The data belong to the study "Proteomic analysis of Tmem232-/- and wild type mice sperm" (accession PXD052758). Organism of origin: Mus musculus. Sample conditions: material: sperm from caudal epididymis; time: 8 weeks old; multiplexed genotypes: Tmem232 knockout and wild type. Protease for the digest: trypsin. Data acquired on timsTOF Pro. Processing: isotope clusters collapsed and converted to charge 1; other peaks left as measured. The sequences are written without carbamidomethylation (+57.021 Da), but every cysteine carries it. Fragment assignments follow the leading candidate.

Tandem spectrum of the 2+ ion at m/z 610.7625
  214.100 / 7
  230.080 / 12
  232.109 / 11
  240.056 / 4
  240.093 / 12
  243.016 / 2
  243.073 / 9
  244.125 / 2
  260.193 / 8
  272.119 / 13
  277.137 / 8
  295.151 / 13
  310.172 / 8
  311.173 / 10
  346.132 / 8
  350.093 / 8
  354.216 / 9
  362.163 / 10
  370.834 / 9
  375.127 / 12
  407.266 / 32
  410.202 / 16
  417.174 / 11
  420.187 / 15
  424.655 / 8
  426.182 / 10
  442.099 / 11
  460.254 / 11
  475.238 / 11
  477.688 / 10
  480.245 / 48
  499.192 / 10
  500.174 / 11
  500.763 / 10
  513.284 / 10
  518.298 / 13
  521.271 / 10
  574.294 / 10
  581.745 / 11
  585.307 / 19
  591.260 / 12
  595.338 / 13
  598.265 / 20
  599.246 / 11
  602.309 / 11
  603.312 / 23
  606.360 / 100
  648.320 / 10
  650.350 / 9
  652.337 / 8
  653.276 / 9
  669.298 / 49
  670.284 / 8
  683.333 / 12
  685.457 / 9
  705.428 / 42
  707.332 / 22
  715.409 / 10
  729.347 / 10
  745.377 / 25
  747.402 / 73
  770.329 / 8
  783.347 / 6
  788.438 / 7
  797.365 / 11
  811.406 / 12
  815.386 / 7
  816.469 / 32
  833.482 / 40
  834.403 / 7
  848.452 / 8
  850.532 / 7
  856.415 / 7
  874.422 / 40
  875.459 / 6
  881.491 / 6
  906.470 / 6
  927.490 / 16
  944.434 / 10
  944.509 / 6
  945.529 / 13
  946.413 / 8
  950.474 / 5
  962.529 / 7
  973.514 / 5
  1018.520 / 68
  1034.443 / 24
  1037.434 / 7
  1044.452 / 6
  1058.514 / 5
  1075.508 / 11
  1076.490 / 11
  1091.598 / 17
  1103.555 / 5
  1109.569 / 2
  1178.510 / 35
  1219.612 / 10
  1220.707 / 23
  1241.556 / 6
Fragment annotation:
745.377,y(5)
874.422,y(6)
1034.443,y(7)
856.415,y(6)-H2O
What it could be:
#1 WCEYIMYR | fairly confident, 90%
Monoisotopic mass: 1219.5154 Da | Mass error: -4.1 ppm | Bonds covered: 3 of 7 | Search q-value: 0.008 | Organism: Mus musculus | Order not shown by the fragments: Y4-R8